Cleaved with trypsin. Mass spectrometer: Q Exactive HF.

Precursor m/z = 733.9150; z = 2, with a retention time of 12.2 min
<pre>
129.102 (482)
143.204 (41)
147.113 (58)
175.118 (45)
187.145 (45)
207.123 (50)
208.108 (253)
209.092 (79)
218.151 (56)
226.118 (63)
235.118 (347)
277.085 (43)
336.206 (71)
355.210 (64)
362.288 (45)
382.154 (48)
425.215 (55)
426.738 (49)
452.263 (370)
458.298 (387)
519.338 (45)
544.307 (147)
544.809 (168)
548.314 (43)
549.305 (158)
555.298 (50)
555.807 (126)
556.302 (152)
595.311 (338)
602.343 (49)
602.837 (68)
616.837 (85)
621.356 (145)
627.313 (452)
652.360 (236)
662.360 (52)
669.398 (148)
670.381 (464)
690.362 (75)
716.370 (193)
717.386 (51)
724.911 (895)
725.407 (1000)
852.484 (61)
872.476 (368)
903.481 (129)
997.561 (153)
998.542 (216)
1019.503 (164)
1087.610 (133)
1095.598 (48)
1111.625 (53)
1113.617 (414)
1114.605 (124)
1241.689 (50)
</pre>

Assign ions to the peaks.
725.407 [prec-NH3++] | 724.911 [prec-H2O++] | 129.102 [y1-H2O] | 1113.617 [y10] | 452.263 [y4] | 235.118 [internal HP] | 208.108 [b2-H2O] | 998.542 [b9-NH3] | 997.561 [b9-H2O] | 621.356 [y11++] | 903.481 [y8] | 616.837 [b11-NH3++] | 209.092 [b2-NH3] | 690.362 [y6] | 336.206 [b3-H2O] | 355.210 [y3] | 226.118 [b2] | 147.113 [y1] | 218.151 [y2] | 662.360 [internal PINVTH] | 207.123 [internal HP-CO] | 1095.598 [b10-NH3] | 548.314 [y10-H2O++]

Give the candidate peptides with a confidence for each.
QPKPINVTHPHAK, 99%

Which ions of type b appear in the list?
b2.

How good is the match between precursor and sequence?
Error in ppm: 0.0 (calculated m/z 733.9150).

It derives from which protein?
V-SNARE coiled-coil homology domain-containing protein (A0A7M7Q553), residues 259 to 271 (shared; other genes: 10).

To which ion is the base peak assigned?
For m/z 725.407, the assignment is prec-NH3++: the whole peptide after loss of ammonia.